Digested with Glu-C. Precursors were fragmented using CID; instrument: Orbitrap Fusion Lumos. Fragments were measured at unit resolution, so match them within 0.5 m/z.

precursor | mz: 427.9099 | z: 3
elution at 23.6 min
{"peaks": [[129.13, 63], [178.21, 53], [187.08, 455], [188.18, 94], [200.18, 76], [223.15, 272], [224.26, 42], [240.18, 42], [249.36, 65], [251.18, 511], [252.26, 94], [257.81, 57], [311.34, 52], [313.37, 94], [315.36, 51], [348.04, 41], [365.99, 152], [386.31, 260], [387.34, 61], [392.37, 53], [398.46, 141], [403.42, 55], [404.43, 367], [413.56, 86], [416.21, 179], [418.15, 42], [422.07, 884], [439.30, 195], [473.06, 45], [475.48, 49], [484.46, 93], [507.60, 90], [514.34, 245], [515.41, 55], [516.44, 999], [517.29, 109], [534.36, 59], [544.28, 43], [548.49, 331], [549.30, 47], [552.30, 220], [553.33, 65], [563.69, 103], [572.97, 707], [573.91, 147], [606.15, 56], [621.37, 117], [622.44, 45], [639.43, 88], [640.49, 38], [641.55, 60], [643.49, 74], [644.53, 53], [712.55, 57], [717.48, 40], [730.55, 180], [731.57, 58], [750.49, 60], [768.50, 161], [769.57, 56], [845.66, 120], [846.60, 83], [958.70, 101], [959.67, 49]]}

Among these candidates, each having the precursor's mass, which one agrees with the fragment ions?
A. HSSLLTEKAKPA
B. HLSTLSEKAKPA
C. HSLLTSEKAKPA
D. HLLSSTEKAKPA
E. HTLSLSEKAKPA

Answer B: HLSTLSEKAKPA. Number of matched b and y ions: 11 for A, 19 for B, 16 for C, 14 for D and 16 for E.

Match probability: 99%
Ions assigned:
- 187.08: y(2)
- 315.36: y(3)
- 386.31: y(4)
- 514.34: y(5)
- 257.81: y(5)^2+
- 643.49: y(6)
- 730.55: y(7)
- 473.06: y(9)^2+
- 516.44: y(10)^2+
- 572.97: y(11)^2+
- 251.18: b(2)
- 439.30: b(4)
- 552.30: b(5)
- 639.43: b(6)
- 768.50: b(7)
- 484.46: b(9)^2+
- 548.49: b(10)^2+
- 398.46: b(11)^3+
- 313.37: y(6)-H2O^2+
- 534.36: b(5)-H2O
- 621.37: b(6)-H2O
- 750.49: b(7)-H2O
- 223.15: a(2)
- 365.99: y(7)^2+ or b(10)^3+
- 387.34: y(4) isotope
- 515.41: y(5) isotope
- 553.33: b(5) isotope
- 622.44: b(6)-H2O isotope
- 640.49: b(6) isotope
- 731.57: y(7) isotope
- 769.57: b(7) isotope